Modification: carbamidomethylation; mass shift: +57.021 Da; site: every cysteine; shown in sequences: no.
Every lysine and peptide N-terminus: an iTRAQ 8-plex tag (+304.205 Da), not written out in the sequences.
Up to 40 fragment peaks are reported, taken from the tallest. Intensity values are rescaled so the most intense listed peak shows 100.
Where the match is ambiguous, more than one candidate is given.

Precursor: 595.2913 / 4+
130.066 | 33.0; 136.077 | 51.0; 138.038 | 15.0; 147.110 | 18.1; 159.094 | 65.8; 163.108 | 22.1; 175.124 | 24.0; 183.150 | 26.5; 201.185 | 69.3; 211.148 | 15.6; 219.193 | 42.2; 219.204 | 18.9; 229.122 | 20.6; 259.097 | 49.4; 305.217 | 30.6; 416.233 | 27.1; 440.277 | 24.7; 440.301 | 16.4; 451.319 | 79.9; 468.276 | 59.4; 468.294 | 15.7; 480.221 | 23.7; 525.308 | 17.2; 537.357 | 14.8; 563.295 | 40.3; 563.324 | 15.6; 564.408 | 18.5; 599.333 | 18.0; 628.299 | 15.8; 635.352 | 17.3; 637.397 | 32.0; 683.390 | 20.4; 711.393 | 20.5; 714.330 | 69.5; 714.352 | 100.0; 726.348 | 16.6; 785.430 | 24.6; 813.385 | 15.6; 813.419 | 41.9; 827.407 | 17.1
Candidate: YGWTGGEIGFDTYFSM[+15.9949]AR (prob. 50%)
Measured neutral mass: 2377.136 Da
Assignments:
- 136.077: Imm-Y
- 159.094: Imm-W
- 440.277: a1
- 468.276: b1
- 480.221: y4
- 525.308: b2
- 563.295: y5-CH4SO
- 683.390: a3
- 827.407: y7-CH4SO

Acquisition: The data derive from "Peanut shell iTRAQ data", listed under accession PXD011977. The sample comes from Arachis hypogaea. The sample: run type: fraction series; material: shell; extract: high-pH reversed-phase peptide fraction; itraq channels: mixed treatment conditions. The digesting enzyme was trypsin. The spectra were recorded on TripleTOF 5600.